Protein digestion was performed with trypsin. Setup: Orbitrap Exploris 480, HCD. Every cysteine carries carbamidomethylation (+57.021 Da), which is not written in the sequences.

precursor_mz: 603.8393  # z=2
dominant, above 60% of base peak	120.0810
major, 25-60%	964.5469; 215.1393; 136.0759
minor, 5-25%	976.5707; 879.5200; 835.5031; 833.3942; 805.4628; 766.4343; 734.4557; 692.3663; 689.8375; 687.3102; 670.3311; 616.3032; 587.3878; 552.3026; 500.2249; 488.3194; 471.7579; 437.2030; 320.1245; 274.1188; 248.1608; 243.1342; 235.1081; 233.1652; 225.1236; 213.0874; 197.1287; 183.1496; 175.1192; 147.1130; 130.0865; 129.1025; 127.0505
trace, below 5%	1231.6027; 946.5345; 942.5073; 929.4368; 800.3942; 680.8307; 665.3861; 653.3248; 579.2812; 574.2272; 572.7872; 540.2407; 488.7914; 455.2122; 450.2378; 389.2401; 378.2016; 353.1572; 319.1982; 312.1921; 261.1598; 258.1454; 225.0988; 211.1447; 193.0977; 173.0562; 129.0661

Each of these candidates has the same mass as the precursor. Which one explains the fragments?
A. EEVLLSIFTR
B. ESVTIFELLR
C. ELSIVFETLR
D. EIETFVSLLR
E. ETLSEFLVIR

D, EIETFVSLLR. Per candidate, the matched b and y ions number 1 for A, 1 for B, 3 for C, 7 for D and 3 for E.

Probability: 0.99
Annotated peaks: 120.08 -> Imm-F; 215.14 -> a2; 964.55 -> y8; 488.32 -> y4; 587.39 -> y5; 835.50 -> y7; 734.46 -> y6; 175.12 -> y1; 243.13 -> b2; 225.12 -> b2-H2O; 946.53 -> y8-H2O; 455.21 -> b4-H2O
Likely co-fragmented peptide: HSQFIGYPITLYLEK, charge 3, m/z 603.66; its peaks: 147.11 -> y1; 225.10 -> b2; 353.16 -> b3; 389.24 -> y3; 500.22 -> b4; 552.30 -> y4; 665.39 -> y5; 670.33 -> b6; 766.43 -> y6; 833.39 -> b7; 879.52 -> y7; 976.57 -> y8